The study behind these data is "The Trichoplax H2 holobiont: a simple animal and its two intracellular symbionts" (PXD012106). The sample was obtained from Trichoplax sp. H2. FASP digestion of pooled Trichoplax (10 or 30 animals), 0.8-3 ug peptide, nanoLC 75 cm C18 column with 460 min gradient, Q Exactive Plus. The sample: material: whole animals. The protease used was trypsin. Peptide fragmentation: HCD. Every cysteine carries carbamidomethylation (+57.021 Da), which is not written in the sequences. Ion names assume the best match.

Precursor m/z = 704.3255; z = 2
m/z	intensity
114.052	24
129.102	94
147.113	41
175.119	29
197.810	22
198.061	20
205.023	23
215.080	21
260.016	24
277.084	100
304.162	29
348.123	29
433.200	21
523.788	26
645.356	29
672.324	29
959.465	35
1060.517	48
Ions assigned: 175.12 is y1 | 277.08 is b2 | 304.16 is y2 | 348.12 is b3 | 433.20 is y3 | 645.36 is y5 | 672.32 is p-CH4SO++ | 959.47 is y8 | 1060.52 is y9
Sequences that fit:
1. M(+15.99)EATANELVEER (near certain, 99%)
Modified residues: oxidation on M1
Elemental formula: C56H94N16O24S
Calculated mass: 1406.6348 Da
Share of listed intensity explained: 54%
Cleavages seen: 7 of 11
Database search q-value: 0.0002
Precursor neutral mass: 1406.636 Da